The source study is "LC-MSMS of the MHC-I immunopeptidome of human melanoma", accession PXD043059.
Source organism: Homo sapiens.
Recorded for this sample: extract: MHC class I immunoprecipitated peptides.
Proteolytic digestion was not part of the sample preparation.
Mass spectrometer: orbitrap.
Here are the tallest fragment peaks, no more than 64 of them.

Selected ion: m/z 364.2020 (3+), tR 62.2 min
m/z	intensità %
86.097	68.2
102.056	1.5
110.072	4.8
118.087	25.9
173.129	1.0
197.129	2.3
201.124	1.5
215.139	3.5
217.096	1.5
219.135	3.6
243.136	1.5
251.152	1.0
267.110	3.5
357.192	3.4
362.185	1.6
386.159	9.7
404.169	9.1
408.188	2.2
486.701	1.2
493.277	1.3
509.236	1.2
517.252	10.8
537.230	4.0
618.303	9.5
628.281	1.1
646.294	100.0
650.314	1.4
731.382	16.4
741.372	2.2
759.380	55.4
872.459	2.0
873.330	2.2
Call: HEHIEILTV (secure)
Calculated mass: 1089.5819 Da; Mass error: +2.1 ppm; Share of listed intensity explained: 95%; Bond coverage: 7 of 8; Source protein: Malignant T-cell-amplified sequence 1 (MCTS1, Q9ULC4); Organism: Homo sapiens; Observed mass: 1089.584 Da; Order not fixed by the main ion series: H1-E2
Ions assigned: 118.087 (y1); 219.135 (y2); 267.110 (b2); 404.169 (b3); 517.252 (b4); 646.294 (b5); 759.380 (b6); 872.459 (b7); 201.124 (y2-H2O); 386.159 (b3-H2O); 628.281 (b5-H2O); 741.372 (b6-H2O); 618.303 (a5); 731.382 (a6); 197.129 (internal LT-H2O); 215.139 (internal LT); 243.136 (internal IE); 251.152 (internal HI); 493.277 (internal HIEI); 509.236 (internal EHIE); 86.097 (Imm-L/I); 102.056 (Imm-E); 110.072 (Imm-H)